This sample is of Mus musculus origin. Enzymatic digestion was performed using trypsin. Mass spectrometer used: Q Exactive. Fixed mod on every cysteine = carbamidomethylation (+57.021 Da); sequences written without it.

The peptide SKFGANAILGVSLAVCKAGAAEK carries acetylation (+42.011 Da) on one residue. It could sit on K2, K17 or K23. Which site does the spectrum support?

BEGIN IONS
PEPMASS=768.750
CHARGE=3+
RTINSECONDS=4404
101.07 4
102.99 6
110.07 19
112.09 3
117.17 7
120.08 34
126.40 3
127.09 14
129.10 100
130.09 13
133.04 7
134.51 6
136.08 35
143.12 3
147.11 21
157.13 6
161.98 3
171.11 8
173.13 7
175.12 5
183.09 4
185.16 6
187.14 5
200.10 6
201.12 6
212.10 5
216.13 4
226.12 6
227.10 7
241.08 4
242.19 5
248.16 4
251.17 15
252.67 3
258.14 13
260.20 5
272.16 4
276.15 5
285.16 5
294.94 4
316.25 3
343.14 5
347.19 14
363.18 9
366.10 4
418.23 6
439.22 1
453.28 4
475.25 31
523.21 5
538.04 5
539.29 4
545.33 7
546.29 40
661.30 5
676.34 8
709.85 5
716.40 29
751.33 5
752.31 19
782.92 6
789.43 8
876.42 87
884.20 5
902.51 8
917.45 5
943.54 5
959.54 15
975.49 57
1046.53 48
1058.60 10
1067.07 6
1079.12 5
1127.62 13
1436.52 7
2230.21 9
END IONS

Agreement with y1 at 147.11, y5 at 475.25 and y6 at 546.29 is found for K17 but not for K23. The observation of y8 at 876.42, y9 at 975.49 and y10 at 1046.53 is consistent with K17 and inconsistent with K2. The modification resides on K17; written in full, SKFGANAILGVSLAVCK(+42.01)AGAAEK.

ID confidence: almost certain
Fragment ions:
| m/z | ion |
|---|---|
| 147.11 | y1 |
| 276.15 | y2 |
| 347.19 | y3 |
| 418.23 | y4 |
| 475.25 | y5 |
| 546.29 | y6 |
| 716.40 | y7 |
| 876.42 | y8 |
| 975.49 | y9 |
| 1046.53 | y10 |
| 216.13 | b2 |
| 676.34 | b7 |
| 789.43 | b8 |
| 902.51 | b9 |
| 959.54 | b10 |
| 1058.60 | b11 |
| 129.10 | y1-H2O |
| 130.09 | y1-NH3 |
| 258.14 | y2-H2O |
| 1127.62 | b12-H2O |
| 171.11 | int(LG) |
| 173.13 | int(SL-CO) |
| 200.10 | int(AGA) |
| 201.12 | int(SL) |
| 272.16 | int(SLA) |
| 120.08 | imm F |
| 133.04 | imm C(cam) |
| 143.12 | imm K(ac) |